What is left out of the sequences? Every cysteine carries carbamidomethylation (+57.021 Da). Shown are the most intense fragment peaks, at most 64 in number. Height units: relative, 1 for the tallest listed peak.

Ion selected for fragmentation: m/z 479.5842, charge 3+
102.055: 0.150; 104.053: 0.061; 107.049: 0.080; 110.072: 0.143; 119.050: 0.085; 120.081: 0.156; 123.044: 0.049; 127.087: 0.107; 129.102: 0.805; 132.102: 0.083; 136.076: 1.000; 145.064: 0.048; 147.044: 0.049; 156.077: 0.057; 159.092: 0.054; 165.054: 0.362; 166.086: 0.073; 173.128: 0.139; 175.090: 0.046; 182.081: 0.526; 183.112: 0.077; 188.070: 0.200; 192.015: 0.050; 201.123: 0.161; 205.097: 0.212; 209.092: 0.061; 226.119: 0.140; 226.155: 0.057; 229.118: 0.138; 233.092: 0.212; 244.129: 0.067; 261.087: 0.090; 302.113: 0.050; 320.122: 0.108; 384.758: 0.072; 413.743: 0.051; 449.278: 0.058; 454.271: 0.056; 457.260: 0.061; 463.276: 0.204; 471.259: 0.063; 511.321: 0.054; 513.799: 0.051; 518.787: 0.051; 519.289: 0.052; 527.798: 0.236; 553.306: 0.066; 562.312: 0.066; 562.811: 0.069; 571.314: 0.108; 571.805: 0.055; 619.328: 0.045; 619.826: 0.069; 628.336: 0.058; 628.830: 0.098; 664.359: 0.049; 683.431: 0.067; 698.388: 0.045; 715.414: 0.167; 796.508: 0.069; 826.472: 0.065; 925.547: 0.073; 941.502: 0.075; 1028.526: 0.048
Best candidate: LDKVRALEESNY, probability 99%
Modified residues: none
Monoisotopic mass: 1435.7307 Da
Precursor error: +0.0 ppm
Intensity explained: 39%
Bond coverage: 6 of 11
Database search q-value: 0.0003
Species: Homo sapiens
Assigned peaks:
102.055: 0.150 imm(E); 104.053: 0.061 ?; 107.049: 0.080 ?; 110.072: 0.143 ?; 119.050: 0.085 ?; 120.081: 0.156 ?; 123.044: 0.049 ?; 127.087: 0.107 ?; 129.102: 0.805 ?; 132.102: 0.083 ?; 136.076: 1.000 imm(Y); 145.064: 0.048 ?; 147.044: 0.049 ?; 156.077: 0.057 ?; 159.092: 0.054 ?; 165.054: 0.362 ?; 166.086: 0.073 ?; 173.128: 0.139 ?; 175.090: 0.046 ?; 182.081: 0.526 y1; 183.112: 0.077 ?; 188.070: 0.200 ?; 192.015: 0.050 ?; 201.123: 0.161 a2; 205.097: 0.212 ?; 209.092: 0.061 ?; 226.119: 0.140 ?; 226.155: 0.057 ?; 229.118: 0.138 b2; 233.092: 0.212 ?; 244.129: 0.067 ?; 261.087: 0.090 ?; 302.113: 0.050 ?; 320.122: 0.108 ?; 384.758: 0.072 ?; 413.743: 0.051 ?; 449.278: 0.058 ?; 454.271: 0.056 b8-H2O++; 457.260: 0.061 ?; 463.276: 0.204 b8++; 471.259: 0.063 ?; 511.321: 0.054 ?; 513.799: 0.051 ?; 518.787: 0.051 ?; 519.289: 0.052 b9-NH3++; 527.798: 0.236 b9++; 553.306: 0.066 ?; 562.312: 0.066 b10-H2O++; 562.811: 0.069 b10-H2O++ 13C; 571.314: 0.108 b10++; 571.805: 0.055 ?; 619.328: 0.045 b11-H2O++; 619.826: 0.069 b11-NH3++; 628.336: 0.058 b11++; 628.830: 0.098 ?; 664.359: 0.049 ?; 683.431: 0.067 ?; 698.388: 0.045 ?; 715.414: 0.167 ?; 796.508: 0.069 b7; 826.472: 0.065 ?; 925.547: 0.073 b8; 941.502: 0.075 ?; 1028.526: 0.048 ?

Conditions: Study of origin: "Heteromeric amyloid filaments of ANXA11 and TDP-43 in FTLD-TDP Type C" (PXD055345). Organism of origin: Homo sapiens. The digestion used chymotrypsin. Setup: Q Exactive Plus, HCD.